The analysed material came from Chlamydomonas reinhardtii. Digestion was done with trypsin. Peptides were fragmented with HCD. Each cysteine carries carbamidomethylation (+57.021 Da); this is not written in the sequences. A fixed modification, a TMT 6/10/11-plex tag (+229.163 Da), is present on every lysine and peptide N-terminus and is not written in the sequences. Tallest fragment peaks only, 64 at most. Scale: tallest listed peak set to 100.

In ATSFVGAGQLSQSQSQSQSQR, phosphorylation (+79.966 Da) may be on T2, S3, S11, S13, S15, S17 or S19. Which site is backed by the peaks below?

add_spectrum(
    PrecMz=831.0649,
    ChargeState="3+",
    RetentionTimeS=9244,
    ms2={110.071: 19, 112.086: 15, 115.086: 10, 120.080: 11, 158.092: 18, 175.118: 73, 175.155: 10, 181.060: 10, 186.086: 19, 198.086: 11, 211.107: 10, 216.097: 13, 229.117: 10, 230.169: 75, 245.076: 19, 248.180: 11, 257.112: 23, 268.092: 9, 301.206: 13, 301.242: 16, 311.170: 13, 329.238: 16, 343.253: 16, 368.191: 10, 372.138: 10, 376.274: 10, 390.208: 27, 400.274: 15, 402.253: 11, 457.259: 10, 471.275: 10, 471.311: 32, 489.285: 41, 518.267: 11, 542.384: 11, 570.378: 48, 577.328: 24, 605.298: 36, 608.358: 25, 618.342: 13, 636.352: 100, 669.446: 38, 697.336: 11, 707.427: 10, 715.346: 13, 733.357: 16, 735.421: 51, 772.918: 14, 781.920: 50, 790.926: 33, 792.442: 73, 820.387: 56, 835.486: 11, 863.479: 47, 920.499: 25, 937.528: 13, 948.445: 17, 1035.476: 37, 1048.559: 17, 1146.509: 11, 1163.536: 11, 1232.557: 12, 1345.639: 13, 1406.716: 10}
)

The assignment to S11 agrees with y9 at 1035.476 and y10 at 1163.536, while the assignment to S13 does not. For y7 at 820.387, y8 at 948.445 and y9 at 1035.476, S11 gives a match and placement on S15 gives none. Ion evidence (y5 at 605.298, y7 at 820.387 and y9 at 1035.476) fits S11, not S17. Position of the modification: S11. Written out: ATSFVGAGQLS[+79.9663]QSQSQSQSQR.

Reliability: secure
Assignments: immonium R-NH3 = 112.09 | immonium F = 120.08 | y1-NH3 = 158.09 | y1 = 175.12 | int(GQ) = 186.09 | int(QS-H2O) = 198.09 | int(QS) = 216.10 | whole tag = 230.17 | b1 = 301.21 | y3 = 390.21 | b2 = 402.25 | b3-H2O = 471.28 | b3 = 489.29 | y4 = 518.27 | y5 = 605.30 | a4 = 608.36 | b4-H2O = 618.34 | b4 = 636.35 | a5 = 707.43 | y6-H2O = 715.35 | y6 = 733.36 | b5 = 735.42 | b6 = 792.44 | y7 = 820.39 | a7 = 835.49 | b7 = 863.48 | b8 = 920.50 | y8 = 948.45 | y9 = 1035.48 | b9 = 1048.56 | y10-NH3 = 1146.51 | y10 = 1163.54 | y11-H3PO4 = 1232.56 | y12-H3PO4 = 1345.64